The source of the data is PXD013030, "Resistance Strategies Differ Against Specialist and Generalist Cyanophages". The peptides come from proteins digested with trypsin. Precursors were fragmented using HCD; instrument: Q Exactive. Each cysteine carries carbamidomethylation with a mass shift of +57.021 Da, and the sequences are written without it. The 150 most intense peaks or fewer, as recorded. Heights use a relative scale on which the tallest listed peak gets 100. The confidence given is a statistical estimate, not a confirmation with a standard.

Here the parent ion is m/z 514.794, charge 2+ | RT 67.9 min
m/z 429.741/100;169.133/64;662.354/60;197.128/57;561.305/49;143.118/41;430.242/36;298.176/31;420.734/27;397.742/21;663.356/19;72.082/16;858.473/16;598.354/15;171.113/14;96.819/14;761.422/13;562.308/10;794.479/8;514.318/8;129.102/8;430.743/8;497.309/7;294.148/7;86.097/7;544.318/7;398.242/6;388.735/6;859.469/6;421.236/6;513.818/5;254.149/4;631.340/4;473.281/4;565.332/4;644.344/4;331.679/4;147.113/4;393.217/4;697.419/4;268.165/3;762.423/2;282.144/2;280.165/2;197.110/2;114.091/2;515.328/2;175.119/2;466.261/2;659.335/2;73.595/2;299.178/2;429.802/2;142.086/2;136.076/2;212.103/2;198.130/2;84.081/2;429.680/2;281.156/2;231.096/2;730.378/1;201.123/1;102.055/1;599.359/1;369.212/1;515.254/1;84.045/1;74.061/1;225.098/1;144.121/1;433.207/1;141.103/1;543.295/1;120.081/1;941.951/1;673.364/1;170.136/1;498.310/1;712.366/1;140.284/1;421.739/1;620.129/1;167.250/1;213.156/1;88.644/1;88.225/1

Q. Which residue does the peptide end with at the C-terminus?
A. Lysine (K).

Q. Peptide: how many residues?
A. Peptide length = 10 residues.

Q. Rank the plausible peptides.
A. AVPVTPAVM[Oxidation]K (prob. 99%)

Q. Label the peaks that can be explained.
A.
147.113  y(1)
294.148  y(2)
393.217  y(3)
561.305  y(5)
281.156  y(5)^2
662.354  y(6)
331.679  y(6)^2
761.422  y(7)
858.473  y(8)
429.741  y(8)^2
171.113  b(2)
268.165  b(3)
565.332  b(6)
129.102  y(1)-18
497.309  y(5)-64
598.354  y(6)-64
644.344  y(6)-18
697.419  y(7)-64
794.479  y(8)-64
397.742  y(8)-64^2
420.734  y(8)-18^2
143.118  a(2)
169.133  internal-VP-28
197.128  internal-VP
201.123  internal-VT
280.165  internal-PVT-18
298.176  internal-PVT
369.212  internal-VTPA
72.082  Imm-V
74.061  Imm-T
84.081  Imm-K-17
144.121  a(2) iso1
170.136  internal-VP-28 iso1
198.130  internal-VP iso1
299.178  internal-PVT iso1
398.242  y(8)-64^2 iso1
421.236  y(8)-18^2 iso1
421.739  y(8)-18^2 iso2
430.242  y(8)^2 iso1
430.743  y(8)^2 iso2
498.310  y(5)-64 iso1
562.308  y(5) iso1
599.359  y(6)-64 iso1
663.356  y(6) iso1
762.423  y(7) iso1
859.469  y(8) iso1

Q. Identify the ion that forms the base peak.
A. The m/z 429.741 peak is y(8)^2, meaning the last 8 residues (PVTPAVMK), charge 2+.

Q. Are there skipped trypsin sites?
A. None present.